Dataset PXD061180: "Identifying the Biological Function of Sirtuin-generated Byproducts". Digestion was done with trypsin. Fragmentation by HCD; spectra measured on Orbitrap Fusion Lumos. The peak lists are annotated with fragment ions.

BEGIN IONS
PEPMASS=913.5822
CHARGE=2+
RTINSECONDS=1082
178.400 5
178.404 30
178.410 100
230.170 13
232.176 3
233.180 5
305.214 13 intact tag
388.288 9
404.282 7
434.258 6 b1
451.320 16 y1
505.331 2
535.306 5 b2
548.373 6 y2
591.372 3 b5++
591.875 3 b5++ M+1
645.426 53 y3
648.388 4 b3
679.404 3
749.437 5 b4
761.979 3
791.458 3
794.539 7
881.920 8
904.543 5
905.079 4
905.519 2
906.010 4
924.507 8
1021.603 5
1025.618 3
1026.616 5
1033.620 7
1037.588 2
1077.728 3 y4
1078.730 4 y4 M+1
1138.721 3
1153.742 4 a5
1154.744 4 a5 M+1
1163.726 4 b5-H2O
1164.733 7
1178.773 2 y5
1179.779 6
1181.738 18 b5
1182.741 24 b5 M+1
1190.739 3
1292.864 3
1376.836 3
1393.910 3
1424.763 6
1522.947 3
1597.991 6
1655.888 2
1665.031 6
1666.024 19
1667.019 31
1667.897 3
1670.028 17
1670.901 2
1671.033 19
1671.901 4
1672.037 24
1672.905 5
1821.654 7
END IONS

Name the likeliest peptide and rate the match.
[+304.2071]-ETITK[+304.2071]PPK[+304.2071] - 0.99

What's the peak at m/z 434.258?
The signal at m/z 434.258 is annotated b1: the first residue (E), charge 1+.

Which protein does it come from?
Elongation factor-like GTPase 1 (EFL1, Q7Z2Z2), residues 694 to 701.